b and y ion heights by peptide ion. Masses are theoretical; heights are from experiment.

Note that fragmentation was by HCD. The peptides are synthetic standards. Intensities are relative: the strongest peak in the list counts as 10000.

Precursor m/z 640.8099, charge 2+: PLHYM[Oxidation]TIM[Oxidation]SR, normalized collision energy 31
175.119;2073 "y1"
211.144;478 "b2"
262.151;217 "y2"
348.203;3079 "b3"
409.186;262 "y3"
511.266;574 "b4"
522.270;243 "y4"
535.742;10000 "y8++"
592.284;1454 "y9++"
623.318;1213 "y5"
658.302;261 "b5"
770.354;1819 "y6"
933.417;2898 "y7"
1070.476;763 "y8"

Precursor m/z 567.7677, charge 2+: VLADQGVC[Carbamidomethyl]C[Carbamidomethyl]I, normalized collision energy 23
132.102;9341 "y1"
213.160;3416 "b2"
292.133;9600 "y2"
452.163;10000 "y3"
584.304;2524 "b6"
608.253;1816 "y5"
683.372;4771 "b7"
736.312;1780 "y6"
843.403;3870 "b8"

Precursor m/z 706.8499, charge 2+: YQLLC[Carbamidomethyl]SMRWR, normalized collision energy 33
175.119;4580 "y1"
292.129;10000 "b2"
361.198;2042 "y2"
405.213;4280 "b3"
561.289;1813 "y8++"
625.318;2311 "y9++"
735.372;917 "y5"
895.403;1068 "y6"
1008.487;1026 "y7"
1052.502;1880 "b8"
1121.571;1184 "y8"

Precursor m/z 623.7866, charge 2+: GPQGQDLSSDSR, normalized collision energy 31
155.081;2159 "b2"
175.119;1853 "y1"
262.151;7354 "y2"
283.140;1174 "b3"
340.162;870 "b4"
377.178;501 "y3"
464.210;1238 "y4"
468.220;492 "b5"
546.749;115 "y10++"
551.242;3784 "y5"
583.247;259 "b6"
595.276;1646 "y11++"
664.326;3298 "y6"
696.331;200 "b7"
779.353;4392 "y7"
907.412;1794 "y8"
964.433;10000 "y9"
985.422;442 "b10"
1092.492;2275 "y10"

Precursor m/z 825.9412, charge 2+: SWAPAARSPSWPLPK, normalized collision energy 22
147.113;1576 "y1"
244.166;10000 "y2"
274.119;1477 "b2"
345.156;1136 "b3"
454.302;3145 "y4"
647.820;891 "b12++"
653.867;4514 "y12++"
689.385;3633 "y13++"
782.425;1277 "y14++"
1197.580;3445 "b11"
1306.727;742 "y12"
1407.717;7607 "b13"
1504.770;1559 "b14"

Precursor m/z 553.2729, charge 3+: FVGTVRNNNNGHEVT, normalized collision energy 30
110.071;501 "H immonium"
120.066;591 "y1"
247.144;2384 "b2"
304.166;199 "b3"
348.177;197 "y3"
485.235;295 "y4"
542.257;281 "y5"
577.768;151 "y10++"
627.303;309 "y11++"
655.821;233 "b12++"
656.300;287 "y6"
677.827;452 "y12++"
706.337;10000 "y13++"
720.342;248 "b13++"
755.871;1313 "y14++"
774.426;96 "b7"

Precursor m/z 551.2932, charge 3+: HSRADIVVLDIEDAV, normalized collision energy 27
118.086;1199 "y1"
189.123;925 "y2"
390.212;815 "b7++"
439.746;1224 "b8++"
496.288;898 "b9++"
553.801;10000 "b10++"
610.343;2189 "b11++"
674.865;1335 "b12++"
732.378;5366 "b13++"
767.897;1279 "b14++"
779.416;325 "b7"
878.484;645 "b8"
1106.595;754 "b10"

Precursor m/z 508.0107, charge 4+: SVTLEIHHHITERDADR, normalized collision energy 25
175.119;334 "y1"
187.108;1331 "b2"
462.892;224 "y11+++"
476.210;237 "y4"
488.246;717 "y8++"
543.601;867 "y13+++"
556.776;460 "y9++"
581.296;1809 "y14+++"
614.978;10000 "y15+++"
625.305;919 "y10++"
693.835;303 "y11++"
814.898;261 "y13++"